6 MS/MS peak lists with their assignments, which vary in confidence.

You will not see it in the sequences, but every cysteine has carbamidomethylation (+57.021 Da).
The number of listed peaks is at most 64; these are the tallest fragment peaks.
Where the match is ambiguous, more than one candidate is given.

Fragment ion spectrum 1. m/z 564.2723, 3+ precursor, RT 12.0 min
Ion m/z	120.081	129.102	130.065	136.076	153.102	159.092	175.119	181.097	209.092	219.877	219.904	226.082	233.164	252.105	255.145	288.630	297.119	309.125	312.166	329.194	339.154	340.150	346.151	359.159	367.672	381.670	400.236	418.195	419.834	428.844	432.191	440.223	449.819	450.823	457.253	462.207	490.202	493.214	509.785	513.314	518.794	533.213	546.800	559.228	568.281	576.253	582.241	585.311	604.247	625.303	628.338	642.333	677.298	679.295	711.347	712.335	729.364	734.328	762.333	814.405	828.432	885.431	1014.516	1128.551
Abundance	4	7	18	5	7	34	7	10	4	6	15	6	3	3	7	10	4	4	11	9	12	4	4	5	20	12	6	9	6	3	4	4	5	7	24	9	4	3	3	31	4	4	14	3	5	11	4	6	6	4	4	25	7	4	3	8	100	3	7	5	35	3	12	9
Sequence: unknown

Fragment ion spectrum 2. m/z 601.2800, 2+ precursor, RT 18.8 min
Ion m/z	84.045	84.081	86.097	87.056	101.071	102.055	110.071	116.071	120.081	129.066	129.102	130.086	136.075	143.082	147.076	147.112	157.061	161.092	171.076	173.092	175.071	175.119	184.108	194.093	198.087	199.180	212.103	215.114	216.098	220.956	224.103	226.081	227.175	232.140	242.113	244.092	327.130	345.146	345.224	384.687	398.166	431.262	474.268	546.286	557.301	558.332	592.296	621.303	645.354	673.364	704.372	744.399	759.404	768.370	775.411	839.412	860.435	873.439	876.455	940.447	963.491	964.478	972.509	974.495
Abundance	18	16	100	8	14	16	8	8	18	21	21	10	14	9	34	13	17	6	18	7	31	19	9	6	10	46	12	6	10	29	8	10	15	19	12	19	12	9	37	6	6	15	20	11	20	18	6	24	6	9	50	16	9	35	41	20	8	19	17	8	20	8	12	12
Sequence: not identified

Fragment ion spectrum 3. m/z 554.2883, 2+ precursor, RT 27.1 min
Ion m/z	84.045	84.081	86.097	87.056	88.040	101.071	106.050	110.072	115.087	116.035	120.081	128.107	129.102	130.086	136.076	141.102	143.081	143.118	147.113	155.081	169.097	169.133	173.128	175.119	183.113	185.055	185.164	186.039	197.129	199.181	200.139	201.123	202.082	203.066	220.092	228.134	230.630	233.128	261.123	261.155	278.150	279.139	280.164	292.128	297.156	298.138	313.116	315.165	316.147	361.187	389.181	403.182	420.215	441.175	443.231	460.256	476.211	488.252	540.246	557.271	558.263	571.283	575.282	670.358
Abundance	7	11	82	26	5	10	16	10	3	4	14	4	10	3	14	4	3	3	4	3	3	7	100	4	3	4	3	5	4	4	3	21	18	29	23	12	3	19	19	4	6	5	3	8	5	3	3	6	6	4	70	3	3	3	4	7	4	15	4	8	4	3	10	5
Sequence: (fo)-IYGNVIDTGK
Conf.: 0.40
Also possible: n/a
Peak annotations:
147.113	y(1)
420.215	y(4)
476.211	b(4)
575.282	b(5)
129.102	y(1)-H2O
130.086	y(1)-NH3
403.182	y(4)-NH3
557.271	b(5)-H2O
558.263	b(5)-NH3
670.358	b(6)-H2O
84.081	immonium K-NH3
86.097	immonium L/I
87.056	immonium N
88.040	immonium D
136.076	immonium Y

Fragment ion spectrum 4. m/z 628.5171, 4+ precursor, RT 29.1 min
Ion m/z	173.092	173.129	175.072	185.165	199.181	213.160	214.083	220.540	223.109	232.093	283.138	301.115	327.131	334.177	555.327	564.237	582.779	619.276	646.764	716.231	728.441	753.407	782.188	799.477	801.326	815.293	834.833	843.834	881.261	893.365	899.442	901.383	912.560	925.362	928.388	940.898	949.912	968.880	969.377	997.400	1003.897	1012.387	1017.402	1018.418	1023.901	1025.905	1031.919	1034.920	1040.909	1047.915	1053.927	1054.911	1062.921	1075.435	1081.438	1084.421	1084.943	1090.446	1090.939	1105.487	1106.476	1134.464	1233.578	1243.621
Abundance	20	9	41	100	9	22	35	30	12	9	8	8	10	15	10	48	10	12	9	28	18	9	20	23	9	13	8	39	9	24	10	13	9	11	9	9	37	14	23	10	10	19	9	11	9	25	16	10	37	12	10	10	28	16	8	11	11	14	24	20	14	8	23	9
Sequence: not identified

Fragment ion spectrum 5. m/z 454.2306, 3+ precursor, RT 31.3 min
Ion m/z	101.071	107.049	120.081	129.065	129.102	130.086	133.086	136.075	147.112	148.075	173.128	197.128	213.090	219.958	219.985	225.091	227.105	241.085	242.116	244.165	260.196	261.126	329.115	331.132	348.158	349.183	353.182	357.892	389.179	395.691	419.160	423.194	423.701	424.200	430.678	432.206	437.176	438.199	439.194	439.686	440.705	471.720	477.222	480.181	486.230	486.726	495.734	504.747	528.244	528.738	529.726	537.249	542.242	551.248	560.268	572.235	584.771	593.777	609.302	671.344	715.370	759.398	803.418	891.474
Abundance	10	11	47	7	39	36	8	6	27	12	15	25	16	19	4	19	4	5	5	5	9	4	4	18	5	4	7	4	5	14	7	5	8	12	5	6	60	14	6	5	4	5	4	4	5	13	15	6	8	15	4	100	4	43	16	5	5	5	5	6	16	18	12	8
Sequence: no confident match

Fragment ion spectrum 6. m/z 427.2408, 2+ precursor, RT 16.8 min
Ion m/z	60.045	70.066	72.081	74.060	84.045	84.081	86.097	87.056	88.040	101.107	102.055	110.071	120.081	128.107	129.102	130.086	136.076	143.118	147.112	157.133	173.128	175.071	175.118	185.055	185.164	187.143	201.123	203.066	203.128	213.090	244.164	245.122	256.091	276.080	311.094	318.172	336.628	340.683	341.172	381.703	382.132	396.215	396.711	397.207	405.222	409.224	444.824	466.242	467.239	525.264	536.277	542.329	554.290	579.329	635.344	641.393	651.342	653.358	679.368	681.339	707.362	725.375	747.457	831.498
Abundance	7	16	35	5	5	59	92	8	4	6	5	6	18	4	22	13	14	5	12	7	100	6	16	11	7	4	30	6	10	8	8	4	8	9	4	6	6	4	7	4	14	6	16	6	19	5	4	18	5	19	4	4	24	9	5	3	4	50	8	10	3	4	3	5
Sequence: VTQKSYK
Conf.: 0.45
Also possible: SIKNIEK with a sodium ion in place of a proton (+21.982 Da) (unlocalised) (0.10)
Peak annotations, taking the likeliest candidate:
147.112	y(1)
397.207	y(3)
653.358	y(5)
201.123	b(2)
129.102	y(1)-H2O
130.086	y(1)-NH3
635.344	y(5)-H2O
173.128	a(2)
60.045	immonium S
72.081	immonium V
74.060	immonium T
84.045	immonium Q-NH3
84.081	immonium K-NH3
101.107	immonium K
136.076	immonium Y

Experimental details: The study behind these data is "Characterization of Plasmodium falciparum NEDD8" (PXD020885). The specimen is from Saccharomyces cerevisiae. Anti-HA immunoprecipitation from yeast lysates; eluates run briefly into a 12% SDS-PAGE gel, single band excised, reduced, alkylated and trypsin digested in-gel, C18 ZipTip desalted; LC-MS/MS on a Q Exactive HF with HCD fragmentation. The proteins had been digested by trypsin. How were the spectra acquired? On Q Exactive HF, using HCD.